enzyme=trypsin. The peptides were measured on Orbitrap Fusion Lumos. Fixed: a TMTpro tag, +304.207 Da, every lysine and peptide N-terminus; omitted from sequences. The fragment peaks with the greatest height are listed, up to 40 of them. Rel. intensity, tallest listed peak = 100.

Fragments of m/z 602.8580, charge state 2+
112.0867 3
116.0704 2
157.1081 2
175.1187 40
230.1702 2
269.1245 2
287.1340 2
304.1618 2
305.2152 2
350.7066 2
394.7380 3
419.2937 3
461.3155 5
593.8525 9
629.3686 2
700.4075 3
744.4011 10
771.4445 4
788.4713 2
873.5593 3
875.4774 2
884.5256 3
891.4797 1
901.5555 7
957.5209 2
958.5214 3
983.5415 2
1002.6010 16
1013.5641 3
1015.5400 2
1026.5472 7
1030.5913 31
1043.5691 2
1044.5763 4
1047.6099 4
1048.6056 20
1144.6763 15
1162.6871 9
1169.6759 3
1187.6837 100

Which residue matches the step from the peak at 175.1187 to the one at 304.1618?
Here the gap is 129.0431, a match for glutamate (E) with its residue mass of 129.0426.

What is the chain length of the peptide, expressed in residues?
Residues: 8.

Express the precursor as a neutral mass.
It comes to 1203.701 Da, via (m/z − 1.00728) × 2.

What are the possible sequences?
RGQAALER (confidence 0.98)

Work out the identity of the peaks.
y1 = 175.1187 | b7 = 1030.5913 | a7 = 1002.6010 | y7 = 744.4011 | precursor-H2O++ = 593.8525 | b6 = 901.5555 | b1 = 461.3155 | b5-NH3 = 771.4445 | b6-NH3 = 884.5256 | Imm-R-NH3 = 112.0867 | b7-NH3 = 1013.5641 | b4-NH3 = 700.4075 | b5++ = 394.7380 | a6 = 873.5593 | b5 = 788.4713 | y2 = 304.1618 | b4-NH3++ = 350.7066 | b3-NH3 = 629.3686 | whole tag = 305.2152 | y1-H2O = 157.1081 | y2-NH3 = 287.1340